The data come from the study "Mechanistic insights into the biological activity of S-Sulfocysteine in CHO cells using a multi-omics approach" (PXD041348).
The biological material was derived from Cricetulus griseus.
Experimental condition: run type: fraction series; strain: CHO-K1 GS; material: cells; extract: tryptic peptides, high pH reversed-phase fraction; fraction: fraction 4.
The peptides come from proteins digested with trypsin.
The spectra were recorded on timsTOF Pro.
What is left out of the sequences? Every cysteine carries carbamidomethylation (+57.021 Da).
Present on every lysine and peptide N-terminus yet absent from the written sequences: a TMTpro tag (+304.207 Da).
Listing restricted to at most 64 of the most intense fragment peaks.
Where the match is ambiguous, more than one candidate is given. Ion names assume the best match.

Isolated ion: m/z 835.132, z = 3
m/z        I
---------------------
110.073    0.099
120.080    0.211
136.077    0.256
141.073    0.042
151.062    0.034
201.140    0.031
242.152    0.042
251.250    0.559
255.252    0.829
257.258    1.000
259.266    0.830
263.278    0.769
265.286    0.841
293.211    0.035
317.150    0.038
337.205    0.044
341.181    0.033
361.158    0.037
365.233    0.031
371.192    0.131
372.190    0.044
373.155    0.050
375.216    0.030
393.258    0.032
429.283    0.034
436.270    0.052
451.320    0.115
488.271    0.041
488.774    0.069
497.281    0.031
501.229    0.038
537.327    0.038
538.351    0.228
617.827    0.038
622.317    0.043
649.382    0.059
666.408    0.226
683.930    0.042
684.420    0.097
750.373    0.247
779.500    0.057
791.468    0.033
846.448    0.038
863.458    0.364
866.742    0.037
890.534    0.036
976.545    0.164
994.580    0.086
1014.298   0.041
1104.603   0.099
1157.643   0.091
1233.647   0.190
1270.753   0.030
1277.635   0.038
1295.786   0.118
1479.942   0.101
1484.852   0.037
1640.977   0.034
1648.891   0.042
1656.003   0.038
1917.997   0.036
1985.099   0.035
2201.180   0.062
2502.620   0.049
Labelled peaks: y1 (451.320), y2 (538.351), y3 (666.408), y4 (779.500), y6 (994.580), y7 (1157.643), b3 (622.317), b4 (750.373), b5 (863.458), b6 (976.545), b7 (1104.603), b8 (1233.647), y3-NH3 (649.382), y5-NH3 (890.534), int(IQE) (371.192), imm(Y) (136.077)
Proposed peptide: MADQIIQEIYSQIQSK (prob. 99%)
Mods: only the fixed ones
Intensity explained: 26%
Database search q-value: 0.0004
Source protein: Transketolase (Tkt, G3GUU5)
Location: 266-281
Taxon: Cricetulus griseus
Termini: one end was not made by the enzyme
Order not shown by the fragments: M1-D3, S11-Q12